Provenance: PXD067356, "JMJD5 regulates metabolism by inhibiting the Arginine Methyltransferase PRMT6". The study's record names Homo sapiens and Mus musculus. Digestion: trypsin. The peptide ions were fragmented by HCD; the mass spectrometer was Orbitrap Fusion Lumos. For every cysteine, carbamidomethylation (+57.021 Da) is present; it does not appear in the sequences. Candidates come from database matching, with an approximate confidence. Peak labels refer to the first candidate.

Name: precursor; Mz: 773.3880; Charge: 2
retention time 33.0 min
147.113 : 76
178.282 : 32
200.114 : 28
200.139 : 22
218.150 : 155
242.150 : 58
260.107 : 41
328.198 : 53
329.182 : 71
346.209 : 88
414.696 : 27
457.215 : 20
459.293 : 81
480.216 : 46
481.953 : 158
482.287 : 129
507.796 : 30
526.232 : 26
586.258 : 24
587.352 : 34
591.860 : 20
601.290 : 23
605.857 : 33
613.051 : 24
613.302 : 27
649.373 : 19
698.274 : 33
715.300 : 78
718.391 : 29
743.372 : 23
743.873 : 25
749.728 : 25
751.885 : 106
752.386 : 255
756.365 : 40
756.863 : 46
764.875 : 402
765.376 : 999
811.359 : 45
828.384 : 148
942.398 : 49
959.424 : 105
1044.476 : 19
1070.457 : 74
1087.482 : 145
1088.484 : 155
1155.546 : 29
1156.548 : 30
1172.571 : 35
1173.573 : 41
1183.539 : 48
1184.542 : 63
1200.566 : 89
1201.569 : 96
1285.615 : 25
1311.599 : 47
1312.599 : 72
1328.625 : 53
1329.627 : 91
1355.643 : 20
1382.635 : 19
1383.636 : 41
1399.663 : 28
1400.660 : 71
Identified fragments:
* 147.113 = y1 +K
* 218.150 = y2 +A
* 346.209 = y3 +Q
* 459.293 = y4 +L
* 587.352 = y5 +Q
* 718.391 = y6 +M
* 200.114 = b1 +[Carbamyl]-R
* 457.215 = b3 +QE
* 586.258 = b4 +E
* 715.300 = b5 +E
* 828.384 = b6 +L
* 414.696 = b6^2
* 959.424 = b7 +M
* 480.216 = b7^2
* 1087.482 = b8 +Q
* 1200.566 = b9 +L
* 1328.625 = b10 +Q
* 1399.663 = b11 +A
* 200.139 = y2-H2O
* 328.198 = y3-H2O
* 329.182 = y3-NH3
* 1201.569 = y10-NH3
* 601.290 = y10-NH3^2
* 1329.627 = y11-NH3
* 698.274 = b5-NH3
* 811.359 = b6-NH3
* 942.398 = b7-NH3
* 1070.457 = b8-NH3
* 1183.539 = b9-NH3
* 1311.599 = b10-NH3
* 1382.635 = b11-NH3
* 1172.571 = a9
* 764.875 = prec-NH3^2
* 242.150 = internal-QL
* 260.107 = internal-MQ
* 1088.484 = b8 M+1
* 1173.573 = a9 M+1
* 1184.542 = b9-NH3 M+1
* 1312.599 = b10-NH3 M+1
Best hit: [Carbamyl]-RQEEELMQLQAK, 80% / other, 20%
Measured neutral mass: 1544.761 Da